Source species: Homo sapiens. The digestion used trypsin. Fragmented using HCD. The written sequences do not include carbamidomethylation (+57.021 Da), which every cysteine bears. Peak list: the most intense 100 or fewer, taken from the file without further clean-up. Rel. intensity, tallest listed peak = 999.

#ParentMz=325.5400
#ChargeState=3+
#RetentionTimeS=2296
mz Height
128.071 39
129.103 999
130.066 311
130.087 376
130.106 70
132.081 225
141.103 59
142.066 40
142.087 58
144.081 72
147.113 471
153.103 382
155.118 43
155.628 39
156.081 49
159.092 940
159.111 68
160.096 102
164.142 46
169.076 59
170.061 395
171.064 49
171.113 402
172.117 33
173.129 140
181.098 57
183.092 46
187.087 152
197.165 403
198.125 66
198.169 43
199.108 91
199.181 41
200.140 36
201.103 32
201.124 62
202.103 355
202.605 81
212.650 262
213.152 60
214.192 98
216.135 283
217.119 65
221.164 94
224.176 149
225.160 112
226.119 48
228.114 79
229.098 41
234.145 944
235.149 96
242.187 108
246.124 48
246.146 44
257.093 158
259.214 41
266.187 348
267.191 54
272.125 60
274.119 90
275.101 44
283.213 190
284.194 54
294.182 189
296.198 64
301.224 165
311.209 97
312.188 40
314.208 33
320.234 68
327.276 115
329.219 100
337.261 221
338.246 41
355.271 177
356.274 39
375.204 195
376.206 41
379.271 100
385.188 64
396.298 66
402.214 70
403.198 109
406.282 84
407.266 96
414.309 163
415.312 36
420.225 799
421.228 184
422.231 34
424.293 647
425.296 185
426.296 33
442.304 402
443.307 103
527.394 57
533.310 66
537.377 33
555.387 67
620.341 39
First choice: KIISLWSK [99%]
Modifications: none; Monoisotopic mass: 973.5961 Da; Mass error: +2.2 ppm; Matched intensity: 62%; Cleavages seen: 6 of 7; Source protein: GRAM domain-containing protein 2B (GRAMD2B, Q96HH9); Measured neutral mass: 973.598 Da
Identified fragments: 129.103: y(1)-H2O | 130.087: y(1)-NH3 | 130.106: y(1)-H2O iso1 | 147.113: y(1) | 159.092: W immonium | 160.096: W immonium iso1 | 173.129: int(IS-CO) | 201.124: int(IS) | 202.103: y(3)-NH3²⁺ | 202.605: y(3)-NH3²⁺ iso1 | 212.650: b(4)-H2O²⁺ | 213.152: b(4)-H2O²⁺ iso1 | 214.192: a(2) | 216.135: y(2)-H2O | 217.119: y(2)-NH3 | 224.176: b(2)-H2O | 225.160: b(2)-NH3 | 234.145: y(2) | 235.149: y(2) iso1 | 242.187: b(2) | 246.124: int(WS-CO) | 274.119: int(WS) | 296.198: int(IIS-H2O) | 314.208: int(IIS) | 327.276: a(3) | 337.261: b(3)-H2O | 338.246: b(3)-NH3 | 355.271: b(3) | 356.274: b(3) iso1 | 402.214: y(3)-H2O | 403.198: y(3)-NH3 | 414.309: a(4) | 415.312: a(4) iso1 | 420.225: y(3) | 421.228: y(3) iso1 | 422.231: y(3) iso2 | 424.293: b(4)-H2O | 425.296: b(4)-H2O iso1 | 426.296: b(4)-H2O iso2 | 442.304: b(4) | 443.307: b(4) iso1 | 527.394: a(5) | 533.310: y(4) | 537.377: b(5)-H2O | 555.387: b(5) | 620.341: y(5)